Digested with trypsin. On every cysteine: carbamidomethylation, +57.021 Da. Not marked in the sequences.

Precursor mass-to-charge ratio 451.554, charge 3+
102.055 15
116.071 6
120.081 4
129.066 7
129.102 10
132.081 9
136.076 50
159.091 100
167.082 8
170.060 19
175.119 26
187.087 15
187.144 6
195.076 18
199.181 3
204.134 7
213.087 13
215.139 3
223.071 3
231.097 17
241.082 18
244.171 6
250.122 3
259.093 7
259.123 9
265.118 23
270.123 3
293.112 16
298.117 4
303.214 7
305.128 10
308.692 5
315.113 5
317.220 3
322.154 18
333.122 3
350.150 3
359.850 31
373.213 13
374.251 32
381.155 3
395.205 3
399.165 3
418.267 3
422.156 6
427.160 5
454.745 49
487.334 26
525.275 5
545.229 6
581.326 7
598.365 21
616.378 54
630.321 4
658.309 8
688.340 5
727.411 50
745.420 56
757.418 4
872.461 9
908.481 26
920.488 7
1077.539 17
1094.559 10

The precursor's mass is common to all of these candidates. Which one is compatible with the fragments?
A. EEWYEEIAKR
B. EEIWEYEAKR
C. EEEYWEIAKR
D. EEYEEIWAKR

Option A. b and y ions matched in the spectrum: 13 for A, 5 for B, 9 for C and 6 for D.

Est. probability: 99%
Fragment assignments:
immonium W	159.091
y6	745.420
y5	616.378
y6-H2O	727.411
immonium Y	136.076
y7²⁺	454.745
y3	374.251
y1	175.119
y7	908.481
y4	487.334
int YE-CO	265.118
y5-H2O	598.365
int WY-CO	322.154
b2-H2O	241.082
a2	231.097
y8-NH3	1077.539
int YE	293.112
a1	102.055
y6²⁺	373.213
y8	1094.559
b2	259.093
y2	303.214
int YEE	422.156
y4²⁺	244.171
b3-H2O	427.160
y5²⁺	308.692
int WY	350.150